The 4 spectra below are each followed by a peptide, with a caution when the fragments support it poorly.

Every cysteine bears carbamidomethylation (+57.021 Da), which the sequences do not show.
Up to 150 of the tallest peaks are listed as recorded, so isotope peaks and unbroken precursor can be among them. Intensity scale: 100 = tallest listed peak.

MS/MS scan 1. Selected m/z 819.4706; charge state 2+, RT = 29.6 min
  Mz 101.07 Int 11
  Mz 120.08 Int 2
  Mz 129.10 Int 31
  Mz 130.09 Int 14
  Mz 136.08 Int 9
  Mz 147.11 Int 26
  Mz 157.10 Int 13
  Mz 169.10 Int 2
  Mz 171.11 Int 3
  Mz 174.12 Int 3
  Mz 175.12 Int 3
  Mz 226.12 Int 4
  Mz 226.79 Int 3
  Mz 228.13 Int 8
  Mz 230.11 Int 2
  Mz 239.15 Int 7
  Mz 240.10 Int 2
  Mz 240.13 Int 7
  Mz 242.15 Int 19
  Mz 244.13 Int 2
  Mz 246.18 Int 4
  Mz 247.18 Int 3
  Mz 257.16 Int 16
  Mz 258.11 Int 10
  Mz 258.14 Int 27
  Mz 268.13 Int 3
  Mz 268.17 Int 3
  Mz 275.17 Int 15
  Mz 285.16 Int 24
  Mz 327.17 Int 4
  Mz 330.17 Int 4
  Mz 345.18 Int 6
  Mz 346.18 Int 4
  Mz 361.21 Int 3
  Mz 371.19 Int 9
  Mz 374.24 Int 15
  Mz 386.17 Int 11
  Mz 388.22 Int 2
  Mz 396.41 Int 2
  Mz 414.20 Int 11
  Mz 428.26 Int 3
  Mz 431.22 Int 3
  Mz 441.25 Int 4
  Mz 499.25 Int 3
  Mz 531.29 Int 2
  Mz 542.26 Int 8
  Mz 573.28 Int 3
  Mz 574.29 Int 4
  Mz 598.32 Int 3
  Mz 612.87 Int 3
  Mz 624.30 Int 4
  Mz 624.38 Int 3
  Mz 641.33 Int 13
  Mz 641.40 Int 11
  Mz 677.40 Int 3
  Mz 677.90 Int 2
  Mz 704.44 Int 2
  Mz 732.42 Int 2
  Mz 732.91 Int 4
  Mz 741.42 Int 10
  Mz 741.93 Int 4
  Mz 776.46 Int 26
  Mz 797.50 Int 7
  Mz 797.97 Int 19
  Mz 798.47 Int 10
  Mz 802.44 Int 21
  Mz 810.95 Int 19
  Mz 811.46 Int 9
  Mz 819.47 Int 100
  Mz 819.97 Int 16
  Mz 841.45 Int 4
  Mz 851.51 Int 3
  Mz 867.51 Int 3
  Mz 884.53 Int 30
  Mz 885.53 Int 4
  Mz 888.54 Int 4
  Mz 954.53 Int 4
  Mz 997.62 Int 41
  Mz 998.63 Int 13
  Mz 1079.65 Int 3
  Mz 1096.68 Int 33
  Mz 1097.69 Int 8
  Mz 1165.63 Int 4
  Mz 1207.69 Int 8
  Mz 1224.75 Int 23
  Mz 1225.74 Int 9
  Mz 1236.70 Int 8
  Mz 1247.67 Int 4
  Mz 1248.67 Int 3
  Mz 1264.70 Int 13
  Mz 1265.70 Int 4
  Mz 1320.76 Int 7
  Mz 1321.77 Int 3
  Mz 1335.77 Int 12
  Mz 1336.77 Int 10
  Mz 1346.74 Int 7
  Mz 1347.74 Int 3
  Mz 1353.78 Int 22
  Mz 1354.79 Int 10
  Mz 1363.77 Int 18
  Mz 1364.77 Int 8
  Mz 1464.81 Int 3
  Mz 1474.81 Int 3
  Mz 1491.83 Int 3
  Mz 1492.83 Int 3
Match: [+43.0058]-LQEQVLSRPAVVQK [moderate, 80%]
Ion assignments: 101.07 imm. Q, 129.10 a1, 130.09 y1-17, 147.11 y1, 157.10 b1, 169.10 int. PA, 171.11 int. AV, 228.13 int. QV, 230.11 int. QE-28, 240.10 int. QE-18, 257.16 a2, 258.11 int. QE, 258.14 y2-17, 268.13 b2-17, 268.17 int. PAV, 275.17 y2, 285.16 b2, 374.24 y3, 386.17 int. QEQ, 414.20 b3, 542.26 b4, 612.87 y11^2+, 624.30 b5-17, 624.38 y6-17, 641.33 b5, 641.40 y6, 677.40 y12^2+, 677.90 y12^2+ isotope, 732.42 y13-18^2+, 732.91 y13-17^2+, 741.42 y13^2+, 741.93 y13^2+ isotope, 797.50 y7, 810.95 precursor-17^2+, 811.46 precursor-17^2+ isotope, 819.47 precursor^2+, 819.97 precursor^2+ isotope, 841.45 b7, 867.51 y8-17, 884.53 y8, 885.53 y8 isotope, 997.62 y9, 998.63 y9 isotope, 1079.65 y10-17, 1096.68 y10, 1097.69 y10 isotope, 1165.63 b10, 1224.75 y11, 1225.74 y11 isotope, 1236.70 a11, 1247.67 b11-17, 1248.67 b11-17 isotope, 1264.70 b11, 1265.70 b11 isotope, 1335.77 y12-18, 1336.77 y12-18 isotope, 1346.74 b12-17, 1347.74 b12-17 isotope, 1353.78 y12, 1354.79 y12 isotope, 1363.77 b12, 1364.77 b12 isotope, 1464.81 y13-17, 1474.81 b13-17, 1491.83 b13, 1492.83 b13 isotope

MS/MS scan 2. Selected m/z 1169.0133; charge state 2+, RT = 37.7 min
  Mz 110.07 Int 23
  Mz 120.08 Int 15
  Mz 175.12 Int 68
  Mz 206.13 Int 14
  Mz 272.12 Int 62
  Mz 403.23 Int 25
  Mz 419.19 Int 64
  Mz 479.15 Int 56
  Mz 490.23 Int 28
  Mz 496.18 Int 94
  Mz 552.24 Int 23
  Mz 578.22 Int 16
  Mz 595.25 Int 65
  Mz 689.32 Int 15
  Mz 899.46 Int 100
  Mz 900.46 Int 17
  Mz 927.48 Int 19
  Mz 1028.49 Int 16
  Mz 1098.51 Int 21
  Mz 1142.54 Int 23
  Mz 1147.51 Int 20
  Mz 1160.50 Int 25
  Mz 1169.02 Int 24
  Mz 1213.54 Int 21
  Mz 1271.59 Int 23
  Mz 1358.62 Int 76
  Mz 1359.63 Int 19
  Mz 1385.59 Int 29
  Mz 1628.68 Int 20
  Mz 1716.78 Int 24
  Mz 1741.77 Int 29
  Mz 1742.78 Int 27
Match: [+43.0058]-DIFAMDDKSENEPIENEAAR [high, 85%]
Ion assignments: 120.08 imm. F, 175.12 y1, 272.12 b2, 419.19 b3, 490.23 b4, 689.32 y6, 899.46 y8, 900.46 y8 isotope, 1028.49 y9, 1142.54 y10, 1160.50 precursor-17^2+, 1169.02 precursor^2+, 1271.59 y11, 1358.62 y12, 1716.78 y15

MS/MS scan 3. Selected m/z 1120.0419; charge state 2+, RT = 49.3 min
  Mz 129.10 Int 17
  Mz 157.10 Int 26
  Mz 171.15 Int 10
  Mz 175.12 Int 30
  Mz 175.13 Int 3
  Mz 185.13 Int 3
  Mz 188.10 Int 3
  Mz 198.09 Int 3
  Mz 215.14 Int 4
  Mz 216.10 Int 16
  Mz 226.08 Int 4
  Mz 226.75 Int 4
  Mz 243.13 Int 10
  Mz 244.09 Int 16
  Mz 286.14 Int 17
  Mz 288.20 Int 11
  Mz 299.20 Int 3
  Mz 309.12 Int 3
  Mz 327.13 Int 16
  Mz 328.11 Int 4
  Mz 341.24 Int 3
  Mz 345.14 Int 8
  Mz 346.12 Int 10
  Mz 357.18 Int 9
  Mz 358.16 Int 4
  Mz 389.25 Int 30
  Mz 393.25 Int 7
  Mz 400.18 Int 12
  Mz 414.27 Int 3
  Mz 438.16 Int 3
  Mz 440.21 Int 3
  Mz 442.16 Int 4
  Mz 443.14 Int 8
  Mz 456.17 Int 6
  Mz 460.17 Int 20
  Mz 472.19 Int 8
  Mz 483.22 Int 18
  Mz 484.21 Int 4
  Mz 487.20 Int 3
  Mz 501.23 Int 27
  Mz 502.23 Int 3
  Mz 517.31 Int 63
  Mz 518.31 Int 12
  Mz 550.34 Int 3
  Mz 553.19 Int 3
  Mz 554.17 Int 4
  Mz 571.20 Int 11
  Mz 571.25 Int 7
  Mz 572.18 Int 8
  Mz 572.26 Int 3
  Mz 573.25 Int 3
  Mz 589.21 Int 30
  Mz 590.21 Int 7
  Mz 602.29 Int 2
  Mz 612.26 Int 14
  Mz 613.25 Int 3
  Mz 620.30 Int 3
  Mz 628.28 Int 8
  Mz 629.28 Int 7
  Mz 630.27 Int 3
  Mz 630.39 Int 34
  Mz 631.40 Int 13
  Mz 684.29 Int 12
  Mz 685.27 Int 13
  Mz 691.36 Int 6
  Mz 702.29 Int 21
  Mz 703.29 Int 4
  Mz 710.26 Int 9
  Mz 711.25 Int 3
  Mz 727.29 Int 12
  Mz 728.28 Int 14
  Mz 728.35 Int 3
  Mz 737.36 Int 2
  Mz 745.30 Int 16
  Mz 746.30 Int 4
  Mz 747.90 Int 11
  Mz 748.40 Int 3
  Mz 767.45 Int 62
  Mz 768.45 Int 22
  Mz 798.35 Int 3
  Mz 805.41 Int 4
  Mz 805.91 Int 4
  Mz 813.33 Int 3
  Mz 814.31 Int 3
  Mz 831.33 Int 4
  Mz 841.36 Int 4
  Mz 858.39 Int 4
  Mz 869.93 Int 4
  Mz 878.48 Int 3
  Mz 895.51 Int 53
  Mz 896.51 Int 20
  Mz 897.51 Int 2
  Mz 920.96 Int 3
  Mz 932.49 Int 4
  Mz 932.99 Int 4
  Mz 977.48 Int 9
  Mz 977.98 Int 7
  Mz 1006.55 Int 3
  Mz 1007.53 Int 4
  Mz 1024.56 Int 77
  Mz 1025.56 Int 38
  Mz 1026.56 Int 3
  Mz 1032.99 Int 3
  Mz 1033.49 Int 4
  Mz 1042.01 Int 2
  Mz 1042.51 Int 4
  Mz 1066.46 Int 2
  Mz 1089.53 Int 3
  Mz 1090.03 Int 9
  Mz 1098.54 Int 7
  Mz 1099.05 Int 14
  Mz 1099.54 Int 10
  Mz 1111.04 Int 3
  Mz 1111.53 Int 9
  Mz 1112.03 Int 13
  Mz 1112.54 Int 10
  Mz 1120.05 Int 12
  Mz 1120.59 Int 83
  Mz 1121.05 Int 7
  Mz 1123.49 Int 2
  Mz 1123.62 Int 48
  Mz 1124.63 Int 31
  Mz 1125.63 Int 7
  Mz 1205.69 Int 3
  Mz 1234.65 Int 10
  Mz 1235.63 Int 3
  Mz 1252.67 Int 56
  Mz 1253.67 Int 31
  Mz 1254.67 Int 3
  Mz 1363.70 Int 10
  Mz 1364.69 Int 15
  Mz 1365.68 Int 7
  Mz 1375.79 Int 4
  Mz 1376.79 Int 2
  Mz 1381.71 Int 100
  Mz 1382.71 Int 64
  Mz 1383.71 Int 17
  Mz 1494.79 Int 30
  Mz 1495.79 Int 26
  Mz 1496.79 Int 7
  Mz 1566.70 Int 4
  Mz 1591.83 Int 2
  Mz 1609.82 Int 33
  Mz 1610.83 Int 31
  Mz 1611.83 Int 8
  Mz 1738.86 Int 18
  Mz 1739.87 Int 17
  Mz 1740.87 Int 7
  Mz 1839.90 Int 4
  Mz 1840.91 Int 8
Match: [+43.0058]-LENTEDIEEVEQHIQTIR [moderate, 80%]
Ion assignments: 129.10 a1, 157.10 b1, 175.12 y1, 188.10 int. NT-28, 198.09 int. NT-18, 215.14 int. TI, 216.10 int. NT, 226.08 int. EN-18, 243.13 int. IE, 244.09 int. EN, 286.14 b2, 288.20 y2, 327.13 int. ENT-18, 328.11 int. TED-18, 345.14 int. ENT, 346.12 int. TED, 357.18 int. VEQ, 358.16 int. EDI, 389.25 y3, 400.18 b3, 460.17 int. NTED, 483.22 b4-18, 484.21 b4-17, 487.20 int. EDIE, 501.23 b4, 502.23 b4 isotope, 517.31 y4, 518.31 y4 isotope, 612.26 b5-18, 630.27 b5, 630.39 y5, 631.40 y5 isotope, 691.36 y11^2+, 727.29 b6-18, 728.28 b6-17, 745.30 b6, 746.30 b6 isotope, 747.90 y12^2+, 748.40 y12^2+ isotope, 767.45 y6, 768.45 y6 isotope, 805.41 y13^2+, 805.91 y13^2+ isotope, 841.36 b7-17, 858.39 b7, 869.93 y14^2+, 878.48 y7-17, 895.51 y7, 896.51 y7 isotope, 897.51 y7 2nd isotope, 977.48 y16^2+, 977.98 y16^2+ isotope, 1006.55 y8-18, 1007.53 y8-17, 1024.56 y8, 1025.56 y8 isotope, 1026.56 y8 2nd isotope, 1032.99 b17^2+, 1033.49 b17^2+ isotope, 1042.01 y17^2+, 1042.51 y17^2+ isotope, 1111.04 precursor-18^2+, 1111.53 precursor-17^2+, 1112.03 precursor-17^2+ isotope, 1112.54 precursor-17^2+ 2nd isotope, 1120.05 precursor^2+, 1123.62 y9, 1124.63 y9 isotope, 1125.63 y9 2nd isotope, 1234.65 y10-18, 1235.63 y10-17, 1252.67 y10, 1253.67 y10 isotope, 1254.67 y10 2nd isotope, 1363.70 y11-18, 1364.69 y11-17, 1365.68 y11-17 isotope, 1381.71 y11, 1382.71 y11 isotope, 1383.71 y11 2nd isotope, 1494.79 y12, 1495.79 y12 isotope, 1496.79 y12 2nd isotope, 1609.82 y13, 1610.83 y13 isotope, 1611.83 y13 2nd isotope, 1738.86 y14, 1739.87 y14 isotope, 1740.87 y14 2nd isotope, 1839.90 y15, 1840.91 y15 isotope

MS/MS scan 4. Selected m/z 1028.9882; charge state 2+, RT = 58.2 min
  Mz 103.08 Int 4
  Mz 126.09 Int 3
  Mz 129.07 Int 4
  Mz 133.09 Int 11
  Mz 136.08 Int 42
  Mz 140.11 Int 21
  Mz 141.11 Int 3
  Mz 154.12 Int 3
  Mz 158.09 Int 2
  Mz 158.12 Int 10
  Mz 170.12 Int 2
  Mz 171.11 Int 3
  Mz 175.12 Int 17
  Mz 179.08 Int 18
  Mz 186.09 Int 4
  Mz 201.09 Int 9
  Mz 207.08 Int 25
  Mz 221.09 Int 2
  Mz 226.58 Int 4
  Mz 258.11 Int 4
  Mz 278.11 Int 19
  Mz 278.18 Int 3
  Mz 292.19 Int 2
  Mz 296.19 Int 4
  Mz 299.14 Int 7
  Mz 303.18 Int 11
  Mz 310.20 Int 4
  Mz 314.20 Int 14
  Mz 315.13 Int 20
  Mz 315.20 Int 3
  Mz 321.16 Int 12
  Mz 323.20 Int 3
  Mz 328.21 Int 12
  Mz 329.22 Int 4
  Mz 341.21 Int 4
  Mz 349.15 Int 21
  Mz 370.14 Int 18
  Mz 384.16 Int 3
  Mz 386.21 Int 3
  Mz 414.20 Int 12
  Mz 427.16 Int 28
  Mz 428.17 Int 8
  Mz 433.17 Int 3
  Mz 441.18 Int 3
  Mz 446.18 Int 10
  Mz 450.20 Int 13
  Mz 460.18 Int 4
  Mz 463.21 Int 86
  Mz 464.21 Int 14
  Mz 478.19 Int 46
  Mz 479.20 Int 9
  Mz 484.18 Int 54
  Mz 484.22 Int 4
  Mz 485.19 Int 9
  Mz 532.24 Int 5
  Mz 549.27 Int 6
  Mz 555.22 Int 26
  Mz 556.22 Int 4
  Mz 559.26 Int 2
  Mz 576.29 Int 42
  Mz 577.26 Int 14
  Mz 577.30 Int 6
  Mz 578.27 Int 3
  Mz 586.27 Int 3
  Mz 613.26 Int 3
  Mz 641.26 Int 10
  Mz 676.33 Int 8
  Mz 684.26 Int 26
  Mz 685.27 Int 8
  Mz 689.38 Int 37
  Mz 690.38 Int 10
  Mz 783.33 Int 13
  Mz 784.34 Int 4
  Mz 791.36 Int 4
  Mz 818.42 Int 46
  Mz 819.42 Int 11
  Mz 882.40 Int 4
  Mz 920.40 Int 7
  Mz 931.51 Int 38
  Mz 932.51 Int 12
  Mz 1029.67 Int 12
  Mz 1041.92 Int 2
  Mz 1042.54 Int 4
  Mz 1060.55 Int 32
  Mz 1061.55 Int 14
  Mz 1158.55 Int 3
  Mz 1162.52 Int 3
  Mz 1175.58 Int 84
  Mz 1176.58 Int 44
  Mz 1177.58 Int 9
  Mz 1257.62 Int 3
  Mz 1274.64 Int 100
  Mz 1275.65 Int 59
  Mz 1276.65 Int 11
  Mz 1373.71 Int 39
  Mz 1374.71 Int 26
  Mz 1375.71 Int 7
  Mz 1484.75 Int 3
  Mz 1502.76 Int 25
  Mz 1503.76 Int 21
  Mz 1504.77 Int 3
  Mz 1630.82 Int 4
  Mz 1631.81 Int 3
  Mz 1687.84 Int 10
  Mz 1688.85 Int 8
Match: [+43.0058]-YYGGAEVVDEIELLCQR [high, 90%]
Ion assignments: 129.07 int. GA, 136.08 imm. Y, 158.09 y1-17, 175.12 y1, 179.08 a1, 186.09 int. GGA, 201.09 int. AE, 207.08 b1, 221.09 int. YG, 258.11 int. GAE, 278.11 int. YGG, 303.18 y2, 315.13 int. GGAE, 349.15 int. YGGA, 370.14 b2, 427.16 b3, 428.17 b3 isotope, 446.18 y3-17, 463.21 y3, 464.21 y3 isotope, 484.18 b4, 485.19 b4 isotope, 555.22 b5, 556.22 b5 isotope, 576.29 y4, 684.26 b6, 685.27 b6 isotope, 689.38 y5, 690.38 y5 isotope, 783.33 b7, 784.34 b7 isotope, 818.42 y6, 819.42 y6 isotope, 882.40 b8, 931.51 y7, 932.51 y7 isotope, 1042.54 y8-18, 1060.55 y8, 1061.55 y8 isotope, 1158.55 y9-17, 1175.58 y9, 1176.58 y9 isotope, 1177.58 y9 2nd isotope, 1257.62 y10-17, 1274.64 y10, 1275.65 y10 isotope, 1276.65 y10 2nd isotope, 1373.71 y11, 1374.71 y11 isotope, 1375.71 y11 2nd isotope, 1484.75 y12-18, 1502.76 y12, 1503.76 y12 isotope, 1504.77 y12 2nd isotope, 1630.82 y14, 1687.84 y15, 1688.85 y15 isotope

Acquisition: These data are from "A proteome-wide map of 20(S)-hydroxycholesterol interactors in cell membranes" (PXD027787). organism=Mus musculus. The sample: strain: NIH3T3; material: cell lysate; extract: biotinylated 20(S)-hydroxycholesterol probe pulldown. For digestion, trypsin was used. Fragment ions were generated by HCD.